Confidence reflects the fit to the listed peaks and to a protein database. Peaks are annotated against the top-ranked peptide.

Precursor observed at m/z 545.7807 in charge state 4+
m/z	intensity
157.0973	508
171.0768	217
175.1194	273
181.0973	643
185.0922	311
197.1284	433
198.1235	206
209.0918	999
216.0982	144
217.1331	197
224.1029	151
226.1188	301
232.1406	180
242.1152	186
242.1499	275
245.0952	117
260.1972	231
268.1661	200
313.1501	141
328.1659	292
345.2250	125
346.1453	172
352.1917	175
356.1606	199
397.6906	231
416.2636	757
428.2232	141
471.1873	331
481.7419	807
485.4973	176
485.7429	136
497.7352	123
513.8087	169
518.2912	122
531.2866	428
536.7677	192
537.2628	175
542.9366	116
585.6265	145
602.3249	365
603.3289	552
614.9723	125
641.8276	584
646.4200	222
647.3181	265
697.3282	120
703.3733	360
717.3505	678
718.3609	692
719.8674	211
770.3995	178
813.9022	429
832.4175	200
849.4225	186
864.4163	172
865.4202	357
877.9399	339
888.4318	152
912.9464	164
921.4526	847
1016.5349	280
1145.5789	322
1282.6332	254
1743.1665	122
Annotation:
  703.3733 y(6)+
  352.1917 y(6)++
  832.4175 y(7)+
  1016.5349 y(9)+
  1145.5789 y(10)+
  1282.6332 y(11)+
  641.8276 y(11)++
  428.2232 y(11)+++
  719.8674 y(13)++
  770.3995 y(14)++
  813.9022 y(15)++
  542.9366 y(15)+++
  849.4225 y(16)++
  877.9399 y(17)++
  585.6265 y(17)+++
  921.4526 y(18)++
  242.1499 b(3)+
  912.9464 y(18)-NH3++
  216.0982 int SGA
  224.1029 int PSG-H2O
  242.1152 int PSG
  268.1661 int AVP
  313.1501 int PSGA
Best match: AAVPSGASTGVHEALELRDGDK
Assignment confidence: 99%
Modifications: none
Formula: C91H150N28O34
Theoretical neutral mass: 2179.0869 Da
Explained intensity: 32%
Bonds covered: 12 of 21
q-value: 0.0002
Source protein: Enolase (enol-1, Q27527)
Species: Caenorhabditis elegans
Observed mass: 2179.094 Da

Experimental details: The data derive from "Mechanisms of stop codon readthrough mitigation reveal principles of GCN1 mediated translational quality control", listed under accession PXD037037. Species listed for the study: Caenorhabditis elegans and Homo sapiens. The protease used was trypsin. The fragmentation method was HCD, and the measurements were made on Q Exactive HF.